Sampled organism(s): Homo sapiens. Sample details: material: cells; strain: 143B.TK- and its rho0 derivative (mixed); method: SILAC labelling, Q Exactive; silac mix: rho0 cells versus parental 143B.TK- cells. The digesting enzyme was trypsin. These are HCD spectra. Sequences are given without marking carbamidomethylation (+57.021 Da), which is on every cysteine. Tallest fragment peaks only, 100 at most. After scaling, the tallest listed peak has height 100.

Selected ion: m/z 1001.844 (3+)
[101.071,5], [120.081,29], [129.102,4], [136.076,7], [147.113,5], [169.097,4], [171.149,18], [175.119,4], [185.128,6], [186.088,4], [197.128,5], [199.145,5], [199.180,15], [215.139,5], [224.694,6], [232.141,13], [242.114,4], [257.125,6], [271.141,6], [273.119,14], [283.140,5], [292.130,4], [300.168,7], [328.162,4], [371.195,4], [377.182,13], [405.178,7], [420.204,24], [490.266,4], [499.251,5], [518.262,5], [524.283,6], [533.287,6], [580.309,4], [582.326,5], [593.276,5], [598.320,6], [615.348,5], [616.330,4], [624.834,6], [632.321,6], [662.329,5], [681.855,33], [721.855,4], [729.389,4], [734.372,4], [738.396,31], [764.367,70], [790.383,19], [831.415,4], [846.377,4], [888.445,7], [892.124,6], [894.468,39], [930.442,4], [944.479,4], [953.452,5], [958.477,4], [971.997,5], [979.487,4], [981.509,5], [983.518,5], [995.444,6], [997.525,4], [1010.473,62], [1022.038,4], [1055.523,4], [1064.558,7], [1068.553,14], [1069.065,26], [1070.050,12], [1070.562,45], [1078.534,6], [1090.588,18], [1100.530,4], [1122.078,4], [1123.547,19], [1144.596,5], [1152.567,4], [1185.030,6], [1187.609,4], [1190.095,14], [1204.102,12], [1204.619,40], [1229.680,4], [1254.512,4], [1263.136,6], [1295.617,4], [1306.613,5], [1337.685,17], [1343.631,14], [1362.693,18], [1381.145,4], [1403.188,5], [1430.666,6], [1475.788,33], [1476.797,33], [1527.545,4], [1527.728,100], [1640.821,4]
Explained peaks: 175.119 (y1), 232.141 (y2), 420.204 (y4), 533.287 (y5), 662.329 (y6), 790.383 (y7), 953.452 (y8), 1010.473 (y9), 1123.547 (y10), 1343.631 (y12), 1430.666 (y13), 1527.728 (y14), 764.367 (y14^2+), 1640.821 (y15), 199.145 (b2), 894.468 (b8), 1090.588 (b10), 624.834 (b12^2+), 1362.693 (b13), 681.855 (b13^2+), 1475.788 (b14), 738.396 (b14^2+), 580.309 (b11-H2O^2+), 729.389 (b14-H2O^2+), 171.149 (a2), 186.088 (int. AN), 197.128 (int. PV), 242.114 (int. PSG), 273.119 (int. SAN), 292.130 (int. YQ), 371.195 (int. QEL), 405.178 (int. PSGY), 518.262 (int. PSGYL), 582.326 (int. PVSANL), 101.071 (Imm-Q), 136.076 (Imm-Y), 1476.797 (b14 13C)
Top hit: VVTSEQHIPVSANLPSGYLGYQELGMGR at M+1
Chance of being right: 0.90
Modifications: none; Bond coverage: 17 of 27; Protein match: Dedicator of cytokinesis protein 9 (DOCK9, Q9BZ29); Stretches of unproven order: T3-I8, P9-V10, S11-A12, G17-Y18, G25-M26